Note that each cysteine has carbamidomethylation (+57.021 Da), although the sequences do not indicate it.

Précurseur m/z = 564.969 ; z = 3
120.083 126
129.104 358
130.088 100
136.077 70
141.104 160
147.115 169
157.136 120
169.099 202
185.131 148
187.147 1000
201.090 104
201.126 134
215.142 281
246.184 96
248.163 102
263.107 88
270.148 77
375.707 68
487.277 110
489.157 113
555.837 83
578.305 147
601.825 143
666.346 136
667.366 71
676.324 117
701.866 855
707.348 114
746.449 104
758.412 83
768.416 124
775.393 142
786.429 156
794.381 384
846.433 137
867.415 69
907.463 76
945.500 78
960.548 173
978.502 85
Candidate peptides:
* KLNMPTTLSECGITK, 99%
Bonds covered: 7 of 14
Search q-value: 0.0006
Protein match: 1-propanol dehydrogenase PduQ (RAK27_04030, A0AAW9JT90)
Species: Carnobacterium maltaromaticum
Measured neutral mass: 1691.885 Da
Order taken from the database: K1-M4, P5-T7, C11-I13
Annotated peaks:
129.104,y1-H2O
130.088,y1-NH3
147.115,y1
201.126,y4-NH3^2
248.163,y2
487.277,b4
578.305,y5
667.366,b6-H2O
707.348,y6
768.416,b7-H2O
786.429,b7
794.381,y7
907.463,y8

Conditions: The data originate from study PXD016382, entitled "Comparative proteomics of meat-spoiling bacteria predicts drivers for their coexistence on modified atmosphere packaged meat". Protein digestion was performed with trypsin. The fragmentation method was HCD, and the measurements were made on Q Exactive HF-X.